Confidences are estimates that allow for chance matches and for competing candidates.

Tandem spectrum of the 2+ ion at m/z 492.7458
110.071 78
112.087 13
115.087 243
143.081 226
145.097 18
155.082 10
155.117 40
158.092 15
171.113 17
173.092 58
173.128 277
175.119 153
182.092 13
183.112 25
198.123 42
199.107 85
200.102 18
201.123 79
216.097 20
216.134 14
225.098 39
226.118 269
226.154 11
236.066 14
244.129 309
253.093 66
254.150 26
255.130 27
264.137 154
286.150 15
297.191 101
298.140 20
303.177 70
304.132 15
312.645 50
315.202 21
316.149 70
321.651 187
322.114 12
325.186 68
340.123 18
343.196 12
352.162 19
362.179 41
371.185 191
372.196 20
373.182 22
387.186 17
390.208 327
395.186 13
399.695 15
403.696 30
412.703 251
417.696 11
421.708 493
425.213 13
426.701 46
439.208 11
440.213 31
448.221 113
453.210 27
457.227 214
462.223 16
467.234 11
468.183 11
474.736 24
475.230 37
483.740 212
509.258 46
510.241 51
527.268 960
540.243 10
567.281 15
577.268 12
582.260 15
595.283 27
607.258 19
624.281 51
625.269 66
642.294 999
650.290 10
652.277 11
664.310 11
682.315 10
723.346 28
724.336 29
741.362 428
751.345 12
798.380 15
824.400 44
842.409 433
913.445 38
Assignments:
y1 +R 175.119
y2 +Q 303.177
y3 +S 390.208
y4 +H 527.268
y4 2+ 264.137
y5 +D 642.294
y5 2+ 321.651
y6 +V 741.362
y6 2+ 371.185
y7 +T 842.409
y7 2+ 421.708
y8 +A 913.445
y8 2+ 457.227
b2 +AA 143.081
b3 +T 244.129
b4 +V 343.196
b6 +DH 595.283
b7 +S 682.315
y1-NH3 158.092
y2-NH3 286.150
y3-H2O 372.196
y3-NH3 373.182
y4-H2O 509.258
y4-NH3 510.241
y4-H2O 2+ 255.130
y5-H2O 624.281
y5-NH3 625.269
y5-H2O 2+ 312.645
y6-H2O 723.346
y6-NH3 724.336
y6-H2O 2+ 362.179
y7-H2O 824.400
y7-H2O 2+ 412.703
y8-H2O 2+ 448.221
b3-H2O 226.118
b4-H2O 325.186
b5-H2O 440.213
b6-H2O 577.268
b7-H2O 664.310
a2 115.087
a3 216.134
a4 315.202
precursor-H2O 2+ 483.740
internal AT-CO 145.097
internal AT-H2O 155.082
internal AT 173.092
internal TV-CO 173.128
internal TV-H2O 183.112
internal TV 201.123
internal SQ 216.097
internal HS 225.098
internal DH 253.093
internal TVD-H2O 298.140
internal TVD 316.149
internal DHS-H2O 322.114
internal DHS 340.123
internal VDH 352.162
internal ATVD 387.186
internal TVDH 453.210
internal DHSQ 468.183
immonium H 110.071
immonium R-NH3 112.087
Sequence: AATVDHSQR
P(correct): 0.99
Formula: C39H65N15O15
Monoisotopic mass: 983.4785 Da
Error: -1.4 ppm
Share of listed intensity explained: 92%
Cleavages seen: 8 of 8
Organism: Homo sapiens
Precursor neutral mass: 983.477 Da
Order not fixed by the main ion series: none

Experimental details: Derived from Homo sapiens. Fragmentation: HCD.